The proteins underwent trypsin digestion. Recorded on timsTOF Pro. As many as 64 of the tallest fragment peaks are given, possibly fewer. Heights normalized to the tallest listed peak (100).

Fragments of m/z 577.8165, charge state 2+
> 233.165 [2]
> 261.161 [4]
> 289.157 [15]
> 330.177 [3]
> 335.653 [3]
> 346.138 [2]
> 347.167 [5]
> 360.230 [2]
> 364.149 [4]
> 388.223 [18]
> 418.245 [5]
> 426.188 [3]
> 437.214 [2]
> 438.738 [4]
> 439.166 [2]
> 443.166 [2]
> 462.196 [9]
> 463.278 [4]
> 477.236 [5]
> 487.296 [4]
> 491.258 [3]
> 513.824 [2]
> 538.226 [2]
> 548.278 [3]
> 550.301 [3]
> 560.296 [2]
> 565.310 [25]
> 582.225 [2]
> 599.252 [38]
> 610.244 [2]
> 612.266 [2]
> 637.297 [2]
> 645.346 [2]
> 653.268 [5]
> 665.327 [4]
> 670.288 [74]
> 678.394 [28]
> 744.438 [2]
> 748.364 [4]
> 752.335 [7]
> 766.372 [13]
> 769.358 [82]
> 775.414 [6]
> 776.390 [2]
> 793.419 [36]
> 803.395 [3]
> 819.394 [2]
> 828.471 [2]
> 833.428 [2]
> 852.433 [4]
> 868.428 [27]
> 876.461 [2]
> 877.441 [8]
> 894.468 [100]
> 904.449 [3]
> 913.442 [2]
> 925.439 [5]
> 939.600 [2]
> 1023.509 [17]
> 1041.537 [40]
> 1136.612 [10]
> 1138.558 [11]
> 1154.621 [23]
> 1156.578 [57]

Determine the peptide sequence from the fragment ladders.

The uncharged mass of the precursor at m/z 577.8165 (2+) is 1153.618 Da.

Take water plus a proton (19.018) as the start and read the y series from the C-terminus:
y(n) 418.245: +399.227 = residues left unassigned
y(n) 565.310: +147.065 = F
y(n) 678.394: +113.084 = L/I
y(n) 793.419: +115.025 = D
y(n) 894.468: +101.049 = T
y(n) 1041.537: +147.069 = F
From the last y ion to the intact peptide (MH+): 113.09 = L/I

b ladder (N-terminus first), start = proton (1.007):
b2 261.161: +260.154 = maybe F + L/I; order not shown
b4 477.236: +216.075 = maybe D + T, or E + S; order not shown

Putting the steps together: LFTDLF{399.227}. This is not a full sequence. Read L as L or I.

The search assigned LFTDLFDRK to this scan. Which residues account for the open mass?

DRK accounts for the 399.227 gap (calc. 399.223).
Calculated mass 1153.613 Da; observed 1153.618 Da.

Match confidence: 0.99
Interpreted peaks:
233.165,a2
261.161,b2
346.138,internal FTD-H2O
364.149,internal FTD
418.245,y3
438.738,y7-H2O 2+
477.236,b4
548.278,y4-NH3
565.310,y4
678.394,y5
775.414,y6-H2O
776.390,y6-NH3
793.419,y6
876.461,y7-H2O
877.441,y7-NH3
894.468,y7
1041.537,y8
1154.621,precursor